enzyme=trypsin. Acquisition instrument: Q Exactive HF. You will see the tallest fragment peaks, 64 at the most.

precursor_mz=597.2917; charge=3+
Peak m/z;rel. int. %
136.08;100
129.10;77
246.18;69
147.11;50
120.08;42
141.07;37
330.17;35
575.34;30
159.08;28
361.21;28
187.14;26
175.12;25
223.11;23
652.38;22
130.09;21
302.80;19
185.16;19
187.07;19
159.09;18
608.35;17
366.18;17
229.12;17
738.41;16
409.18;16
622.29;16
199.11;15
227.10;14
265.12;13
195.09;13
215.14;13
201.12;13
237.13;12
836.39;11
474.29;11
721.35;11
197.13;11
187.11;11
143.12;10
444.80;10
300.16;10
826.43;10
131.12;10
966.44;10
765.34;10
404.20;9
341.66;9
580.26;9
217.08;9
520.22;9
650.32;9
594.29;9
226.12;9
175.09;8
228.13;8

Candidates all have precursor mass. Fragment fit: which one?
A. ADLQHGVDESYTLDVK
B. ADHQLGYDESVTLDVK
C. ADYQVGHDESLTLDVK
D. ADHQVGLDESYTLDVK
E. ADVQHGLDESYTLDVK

A, ADLQHGVDESYTLDVK.

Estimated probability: 0.99
Explained peaks: {"y1": 147.11, "y2": 246.18, "y3": 361.21, "y4": 474.29, "y5": 575.34, "y6": 738.41, "b2": 187.07, "b3": 300.16, "b6": 622.29, "b7": 721.35, "b8": 836.39, "y1-H2O": 129.10, "y1-NH3": 130.09, "a2": 159.08, "internal TLD": 330.17, "internal HGVD": 409.18, "Y immonium": 136.08}